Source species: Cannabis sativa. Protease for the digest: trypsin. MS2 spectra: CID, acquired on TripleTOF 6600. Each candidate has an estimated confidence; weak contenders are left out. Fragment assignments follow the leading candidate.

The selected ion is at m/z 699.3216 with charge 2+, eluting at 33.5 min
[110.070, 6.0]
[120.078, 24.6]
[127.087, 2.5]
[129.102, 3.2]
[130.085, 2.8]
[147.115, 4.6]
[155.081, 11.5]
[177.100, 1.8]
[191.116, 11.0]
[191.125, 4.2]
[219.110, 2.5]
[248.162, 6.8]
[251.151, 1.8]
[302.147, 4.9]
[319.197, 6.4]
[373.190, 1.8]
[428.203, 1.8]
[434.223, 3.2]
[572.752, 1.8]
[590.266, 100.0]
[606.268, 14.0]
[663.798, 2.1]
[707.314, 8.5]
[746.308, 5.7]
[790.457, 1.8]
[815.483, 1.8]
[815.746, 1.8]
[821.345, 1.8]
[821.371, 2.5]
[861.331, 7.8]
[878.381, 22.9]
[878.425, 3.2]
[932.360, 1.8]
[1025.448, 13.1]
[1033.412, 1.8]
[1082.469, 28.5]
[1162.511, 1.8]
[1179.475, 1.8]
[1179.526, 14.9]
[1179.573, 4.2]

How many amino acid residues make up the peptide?
Residue count: 14.

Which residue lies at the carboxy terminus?
K, lysine.

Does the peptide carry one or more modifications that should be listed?
Nope.

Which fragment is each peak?
147.115 = y1 +K, 248.162 = y2 +T, 319.197 = y3 +A, 434.223 = y4 +D, 606.268 = y6 +GD, 707.314 = y7 +T, 821.371 = y8 +N, 878.381 = y9 +G, 1025.448 = y10 +F, 1082.469 = y11 +G, 1179.526 = y12 +P, 590.266 = y12²⁺, 663.798 = y13²⁺ +F, 219.110 = b2 +AF, 373.190 = b4 +PG, 129.102 = y1-H2O, 130.085 = y1-NH3, 1162.511 = y12-NH3, 191.116 = a2, 127.087 = internal-PG-CO, 155.081 = internal-PG, 302.147 = internal-FPG, 120.078 = immonium F

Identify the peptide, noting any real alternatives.
1. AFPGFGNTGDDATK [confident]

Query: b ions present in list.
b2 and b4.

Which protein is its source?
Chitin-binding type-1 domain-containing protein (A0A803RC93), residues 107 to 120 (other genes whose proteins hold it: 2).

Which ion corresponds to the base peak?
It is y12²⁺ at m/z 590.266: the last 12 residues (PGFGNTGDDATK), charge 2+.

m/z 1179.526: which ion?
The peak at m/z 1179.526 comes from y12, that is, the last 12 residues (PGFGNTGDDATK), charge 1+.